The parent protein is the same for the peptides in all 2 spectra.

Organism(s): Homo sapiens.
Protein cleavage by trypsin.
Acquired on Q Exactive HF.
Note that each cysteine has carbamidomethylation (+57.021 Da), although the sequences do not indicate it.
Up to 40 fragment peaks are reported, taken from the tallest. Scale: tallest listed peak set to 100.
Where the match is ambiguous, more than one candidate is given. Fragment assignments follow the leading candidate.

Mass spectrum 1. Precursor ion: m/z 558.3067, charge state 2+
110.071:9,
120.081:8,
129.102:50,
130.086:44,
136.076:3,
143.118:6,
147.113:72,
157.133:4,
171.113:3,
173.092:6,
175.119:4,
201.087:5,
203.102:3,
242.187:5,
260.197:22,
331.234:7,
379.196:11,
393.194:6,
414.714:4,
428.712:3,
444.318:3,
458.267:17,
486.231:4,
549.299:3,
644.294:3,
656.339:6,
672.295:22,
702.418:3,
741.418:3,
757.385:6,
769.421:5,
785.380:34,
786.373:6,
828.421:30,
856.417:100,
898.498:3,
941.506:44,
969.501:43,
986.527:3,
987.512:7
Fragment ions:
129.102 y1-H2O
130.086 y1-NH3
147.113 y1
173.092 a2
201.087 b2
242.187 y2-H2O
260.197 y2
331.234 y3
393.194 b7^2+
428.712 b8^2+
444.318 y4
458.267 y8^2+
486.231 b4
549.299 parent-H2O^2+
672.295 b6
757.385 a7
785.380 b7
828.421 a8
856.417 b8
898.498 y8-NH3
941.506 a9
969.501 b9
Interpretation: AEERGELALK (0.99)

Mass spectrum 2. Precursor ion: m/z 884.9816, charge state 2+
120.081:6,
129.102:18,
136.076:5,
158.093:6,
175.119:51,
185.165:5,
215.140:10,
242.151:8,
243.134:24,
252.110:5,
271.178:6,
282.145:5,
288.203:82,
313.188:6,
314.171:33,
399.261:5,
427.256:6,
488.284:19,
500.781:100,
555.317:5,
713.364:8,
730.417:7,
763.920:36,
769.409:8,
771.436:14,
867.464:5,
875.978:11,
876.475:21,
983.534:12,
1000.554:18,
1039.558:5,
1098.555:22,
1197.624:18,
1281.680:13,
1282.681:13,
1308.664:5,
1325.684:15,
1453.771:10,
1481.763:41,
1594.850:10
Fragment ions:
158.093 y1-NH3
175.119 y1
215.140 a2
242.151 internal LQ
243.134 b2
271.178 y2-NH3
288.203 y2
313.188 internal ALQ
314.171 b3
399.261 a4
427.256 b4
488.284 y4
500.781 y9^2+
555.317 b5
730.417 y6
763.920 y14^2+
769.409 b7
875.978 parent-H2O^2+
876.475 parent-NH3^2+
983.534 y9-NH3
1000.554 y9
1039.558 b10
1098.555 y10-NH3
1197.624 y11-NH3
1281.680 b12
1282.681 b12 isotope
1325.684 y12-NH3
1453.771 a14
1481.763 b14
1594.850 b15
Interpretation: LEALQVDGGRLEAELR (0.99)

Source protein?
Keratin, type II cytoskeletal 7 (KRT7, P08729).

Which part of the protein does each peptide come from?
LEALQVDGGRLEAELR (152-167), AEERGELALK (339-348).

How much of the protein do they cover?
6% of the protein: 26 of 469 residues.